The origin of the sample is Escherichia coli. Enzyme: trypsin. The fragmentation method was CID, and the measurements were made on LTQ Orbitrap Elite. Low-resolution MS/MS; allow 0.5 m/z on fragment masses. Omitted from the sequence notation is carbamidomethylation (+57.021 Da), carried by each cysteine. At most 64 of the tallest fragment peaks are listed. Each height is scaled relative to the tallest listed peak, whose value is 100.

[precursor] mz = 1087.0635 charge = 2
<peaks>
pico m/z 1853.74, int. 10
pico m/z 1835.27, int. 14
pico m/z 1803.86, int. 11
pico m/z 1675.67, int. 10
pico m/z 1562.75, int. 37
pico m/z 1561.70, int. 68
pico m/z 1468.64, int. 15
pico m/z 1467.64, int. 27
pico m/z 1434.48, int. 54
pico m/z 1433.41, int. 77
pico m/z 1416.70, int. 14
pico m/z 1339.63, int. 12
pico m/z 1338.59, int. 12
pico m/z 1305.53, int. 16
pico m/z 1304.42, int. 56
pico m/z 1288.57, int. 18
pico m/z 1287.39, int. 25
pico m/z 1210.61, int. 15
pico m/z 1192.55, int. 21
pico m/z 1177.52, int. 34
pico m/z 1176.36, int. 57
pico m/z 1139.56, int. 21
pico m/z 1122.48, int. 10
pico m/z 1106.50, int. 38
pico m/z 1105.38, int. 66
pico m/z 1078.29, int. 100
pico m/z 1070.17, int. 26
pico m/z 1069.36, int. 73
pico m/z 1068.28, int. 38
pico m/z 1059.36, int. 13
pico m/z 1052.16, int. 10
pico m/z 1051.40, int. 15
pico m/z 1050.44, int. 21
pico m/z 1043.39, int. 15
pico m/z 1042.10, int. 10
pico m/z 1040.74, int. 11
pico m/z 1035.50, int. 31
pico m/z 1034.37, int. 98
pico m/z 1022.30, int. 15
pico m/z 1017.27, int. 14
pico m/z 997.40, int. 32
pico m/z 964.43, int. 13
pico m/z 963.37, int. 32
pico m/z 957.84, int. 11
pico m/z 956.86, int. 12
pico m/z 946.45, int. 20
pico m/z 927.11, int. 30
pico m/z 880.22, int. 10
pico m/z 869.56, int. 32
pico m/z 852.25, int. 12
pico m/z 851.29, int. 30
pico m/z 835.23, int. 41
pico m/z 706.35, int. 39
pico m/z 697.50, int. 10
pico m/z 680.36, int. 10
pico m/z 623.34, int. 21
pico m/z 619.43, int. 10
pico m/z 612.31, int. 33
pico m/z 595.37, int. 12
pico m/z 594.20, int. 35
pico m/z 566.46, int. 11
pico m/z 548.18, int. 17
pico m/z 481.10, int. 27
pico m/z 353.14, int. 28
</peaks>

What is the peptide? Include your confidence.
ELQQLKEQAAAQESANLSSK 0.99

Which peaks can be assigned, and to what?
1078.29 = precursor-H2O++ | 1034.37 = y10+ | 1433.41 = y14+ | 1561.70 = y15+ | 1105.38 = y11+ | 1176.36 = y12+ | 1304.42 = y13+ | 1434.48 = y14+ 13C | 835.23 = y8+ | 706.35 = y7+ | 1068.28 = b9+ | 1106.50 = y11+ 13C | 1562.75 = y15+ 13C | 594.20 = b5-H2O+ | 1177.52 = y12+ 13C | 612.31 = b5+ | 869.56 = b7+ | 997.40 = b8+ | 963.37 = y9+ | 1035.50 = y10+ 13C | 851.29 = b7-H2O+ | 927.11 = b17++ | 353.14 = b3-H2O+ | 481.10 = b4-H2O+ | 1467.64 = b13+ | 1287.39 = y13-NH3+ | 1139.56 = b10+ | 1192.55 = b11-H2O+ | 1050.44 = b9-H2O+ | 946.45 = y9-NH3+ | 1288.57 = y13-NH3+ 13C | 548.18 = y5+ | 1305.53 = y13+ 13C | 1210.61 = b11+ | 1468.64 = b13+ 13C | 1022.30 = y19++ | 1017.27 = y10-NH3+ | 964.43 = y9+ 13C | 595.37 = b5-H2O+ 13C | 1338.59 = b12+ | 1339.63 = b12+ 13C | 1122.48 = b10-NH3+ | 619.43 = y6+

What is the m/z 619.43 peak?
The identity of the m/z 619.43 peak is y6+: the last 6 residues (ANLSSK), charge 1+.

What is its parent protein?
Alanine--tRNA ligase (alaS, Q8X3W8), residues 745 to 764.

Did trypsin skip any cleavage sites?
Missed cleavage count: 1; located after K6.

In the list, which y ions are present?
y5, y6, y7, y8, y9, y10, y11, y12, y13, y14, y15 and y19.